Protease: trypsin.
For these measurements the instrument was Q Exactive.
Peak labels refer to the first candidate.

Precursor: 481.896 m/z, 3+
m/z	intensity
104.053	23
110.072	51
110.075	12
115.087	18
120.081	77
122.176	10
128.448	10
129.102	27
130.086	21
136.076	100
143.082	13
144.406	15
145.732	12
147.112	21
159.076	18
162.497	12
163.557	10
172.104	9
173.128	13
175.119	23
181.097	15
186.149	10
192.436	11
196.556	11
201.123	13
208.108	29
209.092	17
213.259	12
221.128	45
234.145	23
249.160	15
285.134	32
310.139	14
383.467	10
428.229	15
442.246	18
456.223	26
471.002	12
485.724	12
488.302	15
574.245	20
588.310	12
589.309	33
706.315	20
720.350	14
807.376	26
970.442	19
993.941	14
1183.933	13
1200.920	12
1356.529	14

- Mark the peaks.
  147.112 y1 +K
234.145 y2 +S
589.309 y5 +AHF
720.350 y6 +M
807.376 y7 +S
970.442 y8 +Y
485.724 y8++
129.102 y1-H2O
130.086 y1-NH3
208.108 b2-H2O
209.092 b2-NH3
310.139 b3-NH3
456.223 b4-H2O
706.315 b6-H2O
285.134 HF internal
104.053 imm. M
110.072 imm. H
120.081 imm. F
136.076 imm. Y

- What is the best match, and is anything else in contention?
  {"QPTFYSMAHFSK": 0.99}

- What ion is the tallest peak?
  m/z 136.076: imm. Y, the immonium ion of tyrosine.